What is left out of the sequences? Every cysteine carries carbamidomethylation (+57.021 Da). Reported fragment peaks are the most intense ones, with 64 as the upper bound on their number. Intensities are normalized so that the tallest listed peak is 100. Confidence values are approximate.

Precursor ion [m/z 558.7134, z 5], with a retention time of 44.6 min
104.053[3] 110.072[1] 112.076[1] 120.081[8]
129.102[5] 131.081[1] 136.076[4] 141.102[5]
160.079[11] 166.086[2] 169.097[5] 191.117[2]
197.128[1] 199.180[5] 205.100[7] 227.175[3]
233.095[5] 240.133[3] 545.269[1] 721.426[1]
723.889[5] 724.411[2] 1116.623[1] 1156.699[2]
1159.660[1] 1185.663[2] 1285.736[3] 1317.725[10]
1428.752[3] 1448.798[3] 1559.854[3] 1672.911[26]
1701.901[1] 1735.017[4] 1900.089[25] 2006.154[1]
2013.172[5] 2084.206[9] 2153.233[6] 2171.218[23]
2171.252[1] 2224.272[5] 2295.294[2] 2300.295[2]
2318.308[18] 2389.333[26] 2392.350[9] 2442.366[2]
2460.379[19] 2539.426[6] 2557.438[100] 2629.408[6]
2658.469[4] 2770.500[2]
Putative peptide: MTPAAFSALPRWKQQNLKKEKGLF (probable)
PTMs: none; Formula: C129H205N35O32S; Precursor error: +3.4 ppm; Matched intensity: 65%; Bond coverage: 11 of 23; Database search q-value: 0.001; Protein: Villin-1 (VIL1, P09327)
Labelled peaks:
m/z 166.086: y1
m/z 721.426: y6
m/z 1900.089: y15
m/z 2013.172: y16
m/z 2084.206: y17
m/z 2171.252: y18
m/z 724.411: y18³⁺
m/z 2318.308: y19
m/z 1159.660: y19²⁺
m/z 2389.333: y20
m/z 2460.379: y21
m/z 2557.438: y22
m/z 2658.469: y23
m/z 233.095: b2
m/z 2153.233: y18-H2O
m/z 2300.295: y19-H2O
m/z 2442.366: y21-H2O
m/z 2539.426: y22-H2O
m/z 205.100: a2
m/z 141.102: internal PA-CO
m/z 169.097: internal PA
m/z 240.133: internal PAA
m/z 545.269: internal PAAFSA
m/z 104.053: imm. M
m/z 120.081: imm. F

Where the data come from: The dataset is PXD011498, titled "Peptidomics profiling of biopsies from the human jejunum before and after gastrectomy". Species sampled: Homo sapiens. Recorded for this sample: material: jejunum biopsy tissue; extract: peptides, guanidine HCl homogenate, acetonitrile precipitation, HLB solid phase extraction, reduced and alkylated. Protease: none. For these measurements the instrument was Q Exactive.